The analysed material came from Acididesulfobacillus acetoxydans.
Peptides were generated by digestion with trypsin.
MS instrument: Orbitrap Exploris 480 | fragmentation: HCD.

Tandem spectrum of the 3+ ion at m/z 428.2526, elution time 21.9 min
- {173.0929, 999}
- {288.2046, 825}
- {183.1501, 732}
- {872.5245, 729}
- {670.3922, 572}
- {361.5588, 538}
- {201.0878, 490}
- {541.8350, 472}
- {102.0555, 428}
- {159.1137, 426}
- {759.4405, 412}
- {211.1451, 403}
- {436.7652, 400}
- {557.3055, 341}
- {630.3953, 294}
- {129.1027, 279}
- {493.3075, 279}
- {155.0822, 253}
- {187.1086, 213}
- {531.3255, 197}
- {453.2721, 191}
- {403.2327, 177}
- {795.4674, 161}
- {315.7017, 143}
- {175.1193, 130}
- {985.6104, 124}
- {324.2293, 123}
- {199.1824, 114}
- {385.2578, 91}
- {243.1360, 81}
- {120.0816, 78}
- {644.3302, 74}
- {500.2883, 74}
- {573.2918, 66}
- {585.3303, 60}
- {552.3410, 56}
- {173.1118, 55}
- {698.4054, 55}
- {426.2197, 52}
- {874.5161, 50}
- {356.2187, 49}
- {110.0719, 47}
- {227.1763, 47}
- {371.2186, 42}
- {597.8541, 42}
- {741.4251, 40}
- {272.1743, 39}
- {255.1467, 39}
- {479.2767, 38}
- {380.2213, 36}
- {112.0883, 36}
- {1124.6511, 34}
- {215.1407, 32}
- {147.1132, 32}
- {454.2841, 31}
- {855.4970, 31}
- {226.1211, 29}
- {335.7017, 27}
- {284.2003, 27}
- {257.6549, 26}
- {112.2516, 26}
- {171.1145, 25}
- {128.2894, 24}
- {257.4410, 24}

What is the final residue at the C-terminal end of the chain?
That is arginine (R).

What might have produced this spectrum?
AEPILEVKDLR 99%

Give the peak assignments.
immonium E = 102.06, immonium R-17 = 112.09, a(2) = 173.09, y(1) = 175.12, internal-PI-28 = 183.15, internal-IL-28 = 199.18, b(2) = 201.09, internal-PI = 211.15, internal-LE-28 = 215.14, internal-IL = 227.18, internal-LE = 243.14, y(4)-17^2 = 257.65, y(2) = 288.20, y(5)^2 = 315.70, internal-PIL = 324.23, internal-ILE = 356.22, y(9)^3 = 361.56, y(6)-18^2 = 371.22, y(6)^2 = 380.22, y(3) = 403.23, y(7)^2 = 436.77, internal-EPIL = 453.27, y(8)^2 = 493.31, y(4) = 531.33, y(9)^2 = 541.84, internal-PILEV = 552.34, y(5) = 630.40, y(6)-18 = 741.43, y(6) = 759.44, y(7)-17 = 855.50, y(7) = 872.52, y(8) = 985.61